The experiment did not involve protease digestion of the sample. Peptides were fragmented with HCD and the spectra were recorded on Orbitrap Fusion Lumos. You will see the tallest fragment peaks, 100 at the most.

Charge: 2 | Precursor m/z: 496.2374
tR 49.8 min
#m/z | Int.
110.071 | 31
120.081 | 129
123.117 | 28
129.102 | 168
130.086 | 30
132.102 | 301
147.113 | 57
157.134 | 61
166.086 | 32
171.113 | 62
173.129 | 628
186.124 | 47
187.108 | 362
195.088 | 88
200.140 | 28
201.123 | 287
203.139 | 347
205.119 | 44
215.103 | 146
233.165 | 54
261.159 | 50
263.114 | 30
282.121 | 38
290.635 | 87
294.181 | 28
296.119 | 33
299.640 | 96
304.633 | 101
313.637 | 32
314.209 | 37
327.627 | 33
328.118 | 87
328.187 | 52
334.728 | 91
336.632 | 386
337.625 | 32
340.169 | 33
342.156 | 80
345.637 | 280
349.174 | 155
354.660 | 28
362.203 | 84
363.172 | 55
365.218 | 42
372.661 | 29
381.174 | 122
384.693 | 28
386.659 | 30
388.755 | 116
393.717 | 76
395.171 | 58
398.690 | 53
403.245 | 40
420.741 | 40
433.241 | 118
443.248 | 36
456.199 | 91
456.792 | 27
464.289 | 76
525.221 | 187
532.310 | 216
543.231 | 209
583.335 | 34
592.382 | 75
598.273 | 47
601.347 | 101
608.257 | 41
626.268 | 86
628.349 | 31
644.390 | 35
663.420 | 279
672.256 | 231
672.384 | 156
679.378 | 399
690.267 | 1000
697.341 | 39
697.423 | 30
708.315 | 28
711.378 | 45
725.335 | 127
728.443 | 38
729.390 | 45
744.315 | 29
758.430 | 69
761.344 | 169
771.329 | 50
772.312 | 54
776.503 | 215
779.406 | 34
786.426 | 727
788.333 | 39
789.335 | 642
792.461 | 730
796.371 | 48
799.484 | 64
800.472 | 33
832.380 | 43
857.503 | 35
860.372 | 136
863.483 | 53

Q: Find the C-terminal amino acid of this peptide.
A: Leucine or isoleucine, i.e. L/I.

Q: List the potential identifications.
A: GHFNSM[Oxidation]VAL
Estimated confidence: 99%

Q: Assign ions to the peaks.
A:
m/z 132.102: y1
m/z 203.139: y2
m/z 195.088: b2
m/z 342.156: b3
m/z 456.199: b4
m/z 543.231: b5
m/z 690.267: b6
m/z 345.637: b6++
m/z 789.335: b7
m/z 395.171: b7++
m/z 860.372: b8
m/z 525.221: b5-H2O
m/z 263.114: b5-H2O++
m/z 626.268: b6-CH4SO
m/z 672.256: b6-H2O
m/z 336.632: b6-H2O++
m/z 725.335: b7-CH4SO
m/z 771.329: b7-H2O
m/z 772.312: b7-NH3
m/z 386.659: b7-NH3++
m/z 796.371: b8-CH4SO
m/z 761.344: a7
m/z 832.380: a8
m/z 110.071: Imm-H
m/z 120.081: Imm-F

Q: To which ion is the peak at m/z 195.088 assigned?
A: What appears at m/z 195.088 is b2, namely the first 2 residues (GH), charge 1+.

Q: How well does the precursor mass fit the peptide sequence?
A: A theoretical m/z of 496.2369 puts the error at +1.0 ppm.

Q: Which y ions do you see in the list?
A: y1 and y2.